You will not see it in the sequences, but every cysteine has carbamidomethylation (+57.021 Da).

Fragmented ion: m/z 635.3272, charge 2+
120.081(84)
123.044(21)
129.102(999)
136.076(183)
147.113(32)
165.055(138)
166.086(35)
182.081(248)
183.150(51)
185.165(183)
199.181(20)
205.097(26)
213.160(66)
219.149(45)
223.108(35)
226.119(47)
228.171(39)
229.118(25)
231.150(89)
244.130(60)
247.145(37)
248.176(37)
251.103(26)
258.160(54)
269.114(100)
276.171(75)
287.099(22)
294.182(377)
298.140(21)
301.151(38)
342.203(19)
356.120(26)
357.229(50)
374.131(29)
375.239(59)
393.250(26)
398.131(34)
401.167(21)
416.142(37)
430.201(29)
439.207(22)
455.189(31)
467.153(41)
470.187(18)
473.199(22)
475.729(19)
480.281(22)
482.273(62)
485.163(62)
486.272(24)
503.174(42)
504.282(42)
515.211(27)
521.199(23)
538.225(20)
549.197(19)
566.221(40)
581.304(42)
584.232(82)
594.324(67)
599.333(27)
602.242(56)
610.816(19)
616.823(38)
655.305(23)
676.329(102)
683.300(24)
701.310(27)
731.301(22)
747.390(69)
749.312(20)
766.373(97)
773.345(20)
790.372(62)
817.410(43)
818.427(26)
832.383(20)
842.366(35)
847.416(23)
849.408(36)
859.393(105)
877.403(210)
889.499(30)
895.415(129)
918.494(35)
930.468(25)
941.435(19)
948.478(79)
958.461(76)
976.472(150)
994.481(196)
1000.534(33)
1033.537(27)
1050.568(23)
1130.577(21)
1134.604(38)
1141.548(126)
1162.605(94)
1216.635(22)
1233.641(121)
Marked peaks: 166.09 (y1), 294.18 (y2), 393.25 (y3), 480.28 (y4), 594.32 (y5), 766.37 (y7), 895.42 (y8), 994.48 (y9), 1141.55 (y10), 276.17 (b2), 375.24 (b3), 504.28 (b4), 676.33 (b6), 790.37 (b7), 877.40 (b8), 439.21 (b8(2+)), 976.47 (b9), 258.16 (b2-H2O), 357.23 (b3-H2O), 486.27 (b4-H2O), 773.35 (b7-NH3), 859.39 (b8-H2O), 430.20 (b8-H2O(2+)), 958.46 (b9-H2O), 248.18 (a2), 849.41 (a8), 948.48 (a9), 287.10 (GDN internal), 301.15 (NSV internal), 374.13 (GDNS internal), 401.17 (VEGD internal), 416.14 (EGDN internal), 120.08 (imm. F)
Candidates: {"KFVEGDNSVKF": "99%"}
Elemental formula: C58H88N14O18 | Theoretical neutral mass: 1268.6401 Da | Share of listed intensity explained: 38% | Bonds covered: 9 of 10 | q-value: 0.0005 | Protein: Large ribosomal subunit protein mL50 (mrpl-50, Q22623) | Organism: Caenorhabditis elegans | Residues whose order the peaks leave open: G5-D6

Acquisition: Organism(s): Caenorhabditis elegans. Enzymatic digestion was performed using chymotrypsin.